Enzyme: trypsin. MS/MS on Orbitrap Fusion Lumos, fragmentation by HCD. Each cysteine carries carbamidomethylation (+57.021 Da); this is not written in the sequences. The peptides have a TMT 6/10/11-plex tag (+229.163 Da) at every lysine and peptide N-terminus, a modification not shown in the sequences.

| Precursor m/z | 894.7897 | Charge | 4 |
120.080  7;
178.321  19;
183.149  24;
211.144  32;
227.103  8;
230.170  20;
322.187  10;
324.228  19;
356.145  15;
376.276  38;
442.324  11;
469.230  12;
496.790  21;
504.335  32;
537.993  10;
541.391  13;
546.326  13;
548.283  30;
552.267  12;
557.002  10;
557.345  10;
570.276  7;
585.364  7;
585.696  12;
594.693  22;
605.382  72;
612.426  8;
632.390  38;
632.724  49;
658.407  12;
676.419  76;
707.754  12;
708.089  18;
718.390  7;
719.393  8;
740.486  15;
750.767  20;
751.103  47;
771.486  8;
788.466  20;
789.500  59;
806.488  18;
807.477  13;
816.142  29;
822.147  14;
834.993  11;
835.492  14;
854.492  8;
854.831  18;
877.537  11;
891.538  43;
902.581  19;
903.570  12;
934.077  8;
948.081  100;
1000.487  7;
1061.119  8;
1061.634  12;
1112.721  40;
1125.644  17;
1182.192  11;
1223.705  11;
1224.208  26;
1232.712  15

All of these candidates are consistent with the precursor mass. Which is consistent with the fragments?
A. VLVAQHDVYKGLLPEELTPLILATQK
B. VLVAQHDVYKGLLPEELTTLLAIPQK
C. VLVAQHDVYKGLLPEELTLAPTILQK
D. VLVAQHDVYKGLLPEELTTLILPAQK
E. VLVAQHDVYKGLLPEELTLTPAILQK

A = VLVAQHDVYKGLLPEELTPLILATQK.

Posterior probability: 0.99
Labelled peaks:
- 183.149: int. LP-CO
- 211.144: int. LP
- 227.103: int. PE
- 230.170: whole tag
- 324.228: int. LLP
- 356.145: int. PEE
- 376.276: y(1)
- 442.324: b(2)
- 469.230: int. LPEE
- 496.790: b(7)++
- 504.335: y(2)
- 537.993: b(10)+++
- 541.391: b(3)
- 546.326: b(8)++
- 557.002: b(11)+++
- 570.276: int. PEELT
- 594.693: b(12)+++
- 605.382: y(3)
- 612.426: b(4)
- 632.390: b(13)+++
- 632.724: b(13)+++ M+1
- 658.407: y(4)-H2O
- 676.419: y(4)
- 707.754: b(15)+++
- 708.089: b(15)+++ M+1
- 740.486: b(5)
- 750.767: b(16)+++
- 751.103: b(16)+++ M+1
- 771.486: y(5)-H2O
- 788.466: b(17)+++
- 789.500: y(5)
- 806.488: b(10)++
- 822.147: b(18)+++
- 834.993: b(11)++
- 835.492: b(11)++ M+1
- 854.492: b(19)+++
- 854.831: b(19)+++ M+1
- 877.537: b(6)
- 891.538: b(12)++
- 902.581: y(6)
- 948.081: b(13)++
- 1061.119: b(15)++
- 1112.721: y(8)
- 1125.644: b(16)++
- 1182.192: b(17)++
- 1223.705: b(18)-H2O++
- 1224.208: b(18)-NH3++
- 1232.712: b(18)++